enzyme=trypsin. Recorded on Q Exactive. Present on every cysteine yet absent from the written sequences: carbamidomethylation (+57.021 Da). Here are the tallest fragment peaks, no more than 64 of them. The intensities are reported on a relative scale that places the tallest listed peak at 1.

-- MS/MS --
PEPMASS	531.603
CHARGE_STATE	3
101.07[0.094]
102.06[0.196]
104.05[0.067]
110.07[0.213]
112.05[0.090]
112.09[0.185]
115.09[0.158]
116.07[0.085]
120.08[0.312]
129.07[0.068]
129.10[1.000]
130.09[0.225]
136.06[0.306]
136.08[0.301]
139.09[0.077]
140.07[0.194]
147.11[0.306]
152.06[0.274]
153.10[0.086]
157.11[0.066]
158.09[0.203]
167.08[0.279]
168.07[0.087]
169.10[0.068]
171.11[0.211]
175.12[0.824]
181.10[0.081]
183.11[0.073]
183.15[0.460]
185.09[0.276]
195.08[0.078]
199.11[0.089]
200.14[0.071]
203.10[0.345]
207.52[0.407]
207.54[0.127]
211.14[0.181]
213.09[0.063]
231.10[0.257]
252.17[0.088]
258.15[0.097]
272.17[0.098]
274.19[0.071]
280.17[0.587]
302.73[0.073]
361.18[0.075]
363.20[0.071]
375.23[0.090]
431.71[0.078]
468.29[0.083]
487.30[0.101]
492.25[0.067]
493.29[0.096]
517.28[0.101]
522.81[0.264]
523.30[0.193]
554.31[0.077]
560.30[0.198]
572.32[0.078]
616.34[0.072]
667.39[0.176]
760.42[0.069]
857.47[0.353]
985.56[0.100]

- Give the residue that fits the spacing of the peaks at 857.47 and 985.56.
  Subtraction gives 128.09, which matches the residue mass of lysine (K) (128.09).

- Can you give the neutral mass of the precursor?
  A neutral mass of 1591.787 Da follows from (m/z − 1.00728) × 3.

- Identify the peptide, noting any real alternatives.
  TES[+79.9663]PIKPTVGQVEK
Conf.: very high, 98%

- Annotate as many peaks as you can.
  147.11 -> y1, 375.23 -> y3, 560.30 -> y5, 760.42 -> y7, 857.47 -> y8, 985.56 -> y9, 493.29 -> y9^2, 231.10 -> b2, 129.10 -> y1-18, 130.09 -> y1-17, 258.15 -> y2-18, 213.09 -> b2-18, 203.10 -> a2, 101.07 -> Imm-Q, 102.06 -> Imm-E